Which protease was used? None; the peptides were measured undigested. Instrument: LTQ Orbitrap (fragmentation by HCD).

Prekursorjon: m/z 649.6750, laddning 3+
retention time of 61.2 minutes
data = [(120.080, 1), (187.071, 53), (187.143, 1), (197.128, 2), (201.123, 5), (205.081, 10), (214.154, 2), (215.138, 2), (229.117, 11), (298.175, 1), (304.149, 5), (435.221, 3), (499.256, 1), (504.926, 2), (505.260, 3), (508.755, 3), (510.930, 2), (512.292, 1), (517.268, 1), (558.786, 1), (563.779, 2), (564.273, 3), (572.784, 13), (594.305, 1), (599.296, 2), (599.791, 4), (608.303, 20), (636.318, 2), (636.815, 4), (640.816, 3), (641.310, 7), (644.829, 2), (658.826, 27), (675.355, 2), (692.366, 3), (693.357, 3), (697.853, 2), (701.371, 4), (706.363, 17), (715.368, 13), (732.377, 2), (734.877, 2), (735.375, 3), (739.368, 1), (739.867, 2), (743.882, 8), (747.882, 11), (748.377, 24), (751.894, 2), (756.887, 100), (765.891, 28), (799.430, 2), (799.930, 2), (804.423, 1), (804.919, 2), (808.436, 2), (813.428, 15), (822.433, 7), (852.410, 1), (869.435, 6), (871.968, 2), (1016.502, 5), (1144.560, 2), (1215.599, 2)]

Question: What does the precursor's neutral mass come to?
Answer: That works out to 1946.003 Da: (m/z − 1.00728) × 3.

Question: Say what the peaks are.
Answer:
205.081 y2 +EG
304.149 y3 +V
512.292 b4
675.355 b5 +Y
732.377 b6 +G
869.435 b7 +H
435.221 b7^2+
1016.502 b8 +F
508.755 b8^2+
1144.560 b9 +Q
572.784 b9^2+
1215.599 b10 +A
608.303 b10^2+
658.826 b11^2+ +T
715.368 b12^2+ +I
765.891 b13^2+ +T
822.433 b14^2+ +I
871.968 b15^2+ +V
187.071 y2-H2O
852.410 b7-NH3
563.779 b9-H2O^2+
564.273 b9-NH3^2+
599.296 b10-H2O^2+
599.791 b10-NH3^2+
706.363 b12-H2O^2+
756.887 b13-H2O^2+
813.428 b14-H2O^2+
214.154 a2
187.143 int TI-CO
197.128 int TI-H2O
201.123 int VE-CO
215.138 int TI
229.117 int VE
120.080 imm. F

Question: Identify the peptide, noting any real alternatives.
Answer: QINRYGHFQATITIVEG
How sure: very high